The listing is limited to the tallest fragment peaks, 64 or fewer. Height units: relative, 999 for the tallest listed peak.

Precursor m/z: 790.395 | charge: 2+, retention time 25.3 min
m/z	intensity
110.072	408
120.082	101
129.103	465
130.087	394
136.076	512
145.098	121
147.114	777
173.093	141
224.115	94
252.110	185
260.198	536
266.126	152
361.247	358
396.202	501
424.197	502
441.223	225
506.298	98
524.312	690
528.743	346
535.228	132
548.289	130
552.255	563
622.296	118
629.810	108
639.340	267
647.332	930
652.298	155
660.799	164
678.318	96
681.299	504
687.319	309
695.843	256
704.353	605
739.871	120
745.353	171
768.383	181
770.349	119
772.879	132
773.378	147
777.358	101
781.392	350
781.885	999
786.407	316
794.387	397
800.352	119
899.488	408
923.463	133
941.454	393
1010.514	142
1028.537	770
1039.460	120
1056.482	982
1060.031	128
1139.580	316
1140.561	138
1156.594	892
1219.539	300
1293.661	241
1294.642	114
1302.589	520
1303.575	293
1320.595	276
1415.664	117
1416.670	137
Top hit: TANHQELFDYTIK
ID confidence: very strong, 99%
Calculated monoisotopic mass: 1578.7678 Da | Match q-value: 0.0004 | Neutral mass: 1578.775 Da | Order taken from the database: none
Fragment ions: 147.114 is y1, 260.198 is y2, 361.247 is y3, 524.312 is y4, 639.340 is y5, 786.407 is y6, 899.488 is y7, 1028.537 is y8, 1156.594 is y9, 1293.661 is y10, 647.332 is y10²⁺, 704.353 is y11²⁺, 739.871 is y12²⁺, 173.093 is b2, 424.197 is b4, 552.255 is b5, 681.299 is b6, 794.387 is b7, 941.454 is b8, 1056.482 is b9, 528.743 is b9²⁺, 1219.539 is b10, 1320.595 is b11, 660.799 is b11²⁺, 129.103 is y1-H2O, 130.087 is y1-NH3, 506.298 is y4-H2O, 695.843 is y11-NH3²⁺, 535.228 is b5-NH3, 777.358 is b7-NH3, 1039.460 is b9-NH3, 1302.589 is b11-H2O, 1303.575 is b11-NH3, 1415.664 is b12-H2O, 145.098 is a2, 396.202 is a4, 781.392 is precursor-H2O²⁺, 781.885 is precursor-NH3²⁺, 224.115 is internal NH-CO, 252.110 is internal NH, 266.126 is internal HQ, 110.072 is imm. H, 120.082 is imm. F, 136.076 is imm. Y, 1416.670 is b12-H2O iso1

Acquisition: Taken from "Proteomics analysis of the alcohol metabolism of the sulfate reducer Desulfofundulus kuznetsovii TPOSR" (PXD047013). Species of origin: Desulfofundulus sp. TPOSR. Sample conditions: strain: TPOSR (DSM 110707); genome: GCF_011393055.1; material: cells; time: mid-exponential phase. For digestion, trypsin was used. Fragmentation: HCD; instrument: Orbitrap Exploris 480.